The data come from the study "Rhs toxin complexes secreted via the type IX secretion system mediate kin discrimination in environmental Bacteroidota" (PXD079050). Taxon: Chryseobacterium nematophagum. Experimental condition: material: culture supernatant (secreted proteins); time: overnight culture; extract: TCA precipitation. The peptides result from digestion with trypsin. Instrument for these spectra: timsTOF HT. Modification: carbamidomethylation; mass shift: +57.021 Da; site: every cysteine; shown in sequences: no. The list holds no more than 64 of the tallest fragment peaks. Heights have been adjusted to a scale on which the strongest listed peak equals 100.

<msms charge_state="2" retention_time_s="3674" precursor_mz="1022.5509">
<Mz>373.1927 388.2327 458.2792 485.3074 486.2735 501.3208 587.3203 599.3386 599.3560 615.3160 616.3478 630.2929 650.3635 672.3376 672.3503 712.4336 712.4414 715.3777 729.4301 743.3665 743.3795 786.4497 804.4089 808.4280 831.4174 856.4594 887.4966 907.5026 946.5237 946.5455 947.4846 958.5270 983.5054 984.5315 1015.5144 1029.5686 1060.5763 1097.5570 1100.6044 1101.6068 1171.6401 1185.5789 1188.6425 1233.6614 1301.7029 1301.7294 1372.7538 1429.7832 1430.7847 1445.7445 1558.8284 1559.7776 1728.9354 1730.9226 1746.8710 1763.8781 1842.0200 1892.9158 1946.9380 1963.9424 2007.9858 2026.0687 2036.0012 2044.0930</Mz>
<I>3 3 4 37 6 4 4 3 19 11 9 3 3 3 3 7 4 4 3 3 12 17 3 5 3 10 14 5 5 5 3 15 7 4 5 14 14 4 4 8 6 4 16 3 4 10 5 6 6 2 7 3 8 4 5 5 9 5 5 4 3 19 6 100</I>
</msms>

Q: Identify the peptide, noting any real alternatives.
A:
* AMLGLEGALQNSFLNPLQK, probability 99%

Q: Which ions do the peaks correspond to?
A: 485.3074 y4 | 599.3560 y5 | 712.4336 y6 | 946.5455 y8 | 1060.5763 y9 | 1188.6425 y10 | 1301.7294 y11 | 1372.7538 y12 | 1429.7832 y13 | 1558.8284 y14 | 1728.9354 y16 | 1842.0200 y17 | 373.1927 b4 | 486.2735 b5 | 615.3160 b6 | 672.3376 b7 | 743.3795 b8 | 856.4594 b9 | 984.5315 b10 | 1185.5789 b12 | 1445.7445 b14 | 1559.7776 b15 | 458.2792 a5 | 587.3203 a6 | 715.3777 a8 | 2044.0930 p | 1430.7847 y13 isotope

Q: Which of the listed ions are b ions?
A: b4, b5, b6, b7, b8, b9, b10, b12, b14 and b15.